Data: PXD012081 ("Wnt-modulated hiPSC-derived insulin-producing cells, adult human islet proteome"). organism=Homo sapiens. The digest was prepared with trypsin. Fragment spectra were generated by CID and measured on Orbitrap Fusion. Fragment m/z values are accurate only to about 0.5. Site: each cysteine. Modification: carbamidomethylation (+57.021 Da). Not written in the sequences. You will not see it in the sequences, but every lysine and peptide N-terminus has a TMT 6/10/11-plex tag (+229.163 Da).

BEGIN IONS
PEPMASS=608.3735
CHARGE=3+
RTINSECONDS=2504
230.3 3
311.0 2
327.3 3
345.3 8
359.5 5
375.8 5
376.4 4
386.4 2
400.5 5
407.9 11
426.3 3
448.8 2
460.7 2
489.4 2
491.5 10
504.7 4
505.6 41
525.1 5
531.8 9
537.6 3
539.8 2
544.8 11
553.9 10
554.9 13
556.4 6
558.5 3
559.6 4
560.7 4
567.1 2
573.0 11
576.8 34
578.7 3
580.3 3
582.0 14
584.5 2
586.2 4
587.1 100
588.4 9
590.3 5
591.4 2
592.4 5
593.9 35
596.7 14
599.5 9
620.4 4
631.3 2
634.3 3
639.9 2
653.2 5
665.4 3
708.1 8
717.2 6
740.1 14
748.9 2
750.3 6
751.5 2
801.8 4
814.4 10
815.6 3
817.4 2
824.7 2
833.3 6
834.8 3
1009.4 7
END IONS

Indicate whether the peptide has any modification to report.
Modified: yes (oxidation on M9).

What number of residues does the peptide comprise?
It contains 10 residues.

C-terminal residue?
Lysine, written K.

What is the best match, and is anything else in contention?
DPKPLPPPM[Oxidation]K - near certain

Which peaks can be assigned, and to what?
y4 717.2, y5 814.4, y5^2+ 407.9, y9^2+ 740.1, b5 1009.4, b5^2+ 505.6, b6^2+ 553.9, b6-18^2+ 544.8

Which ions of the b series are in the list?
b5 and b6.

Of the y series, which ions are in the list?
y4, y5 and y9.